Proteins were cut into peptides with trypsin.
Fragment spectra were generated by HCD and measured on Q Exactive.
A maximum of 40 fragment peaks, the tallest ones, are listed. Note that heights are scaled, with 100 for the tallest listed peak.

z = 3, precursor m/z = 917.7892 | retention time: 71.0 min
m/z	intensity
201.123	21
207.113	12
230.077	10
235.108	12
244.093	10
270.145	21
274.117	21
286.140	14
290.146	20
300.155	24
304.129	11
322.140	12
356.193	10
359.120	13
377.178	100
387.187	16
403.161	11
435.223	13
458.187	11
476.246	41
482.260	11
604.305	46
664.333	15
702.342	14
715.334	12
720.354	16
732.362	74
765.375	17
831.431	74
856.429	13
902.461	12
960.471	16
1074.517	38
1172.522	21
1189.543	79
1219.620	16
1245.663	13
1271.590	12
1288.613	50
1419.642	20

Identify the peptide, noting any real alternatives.
ISSFLDGISLGELMVDNEVQQVSDR
How sure: 99%

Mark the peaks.
y3	377.178
y10	1189.543
y7	831.431
y6	732.362
y11	1288.613
y5	604.305
y4	476.246
y9	1074.517
LGE internal	300.155
b2	201.123
y10-NH3	1172.522
b3-H2O	270.145
y12	1419.642
y2	290.146
b12	1219.620
y8	960.471
b7	720.354
SLGE internal	387.187
LDG internal	286.140
b7-H2O	702.342
b4	435.223
DNE internal	359.120
SF-CO internal	207.113
y6-NH3	715.334
SF internal	235.108
SSF internal	322.140
b9-H2O	902.461
y11-NH3	1271.590
VDNE internal	458.187
SSF-H2O internal	304.129
VQQ internal	356.193
DN internal	230.077
NE internal	244.093

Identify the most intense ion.
The signal at m/z 377.178 corresponds to y3, namely the last 3 residues (SDR), charge 1+.

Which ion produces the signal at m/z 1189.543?
That's y10 at m/z 1189.543, in other words the last 10 residues (DNEVQQVSDR), charge 1+.

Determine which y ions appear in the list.
y2, y3, y4, y5, y6, y7, y8, y9, y10, y11 and y12.

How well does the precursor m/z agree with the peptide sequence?
Theoretical m/z 917.7884; mass error +0.9 ppm.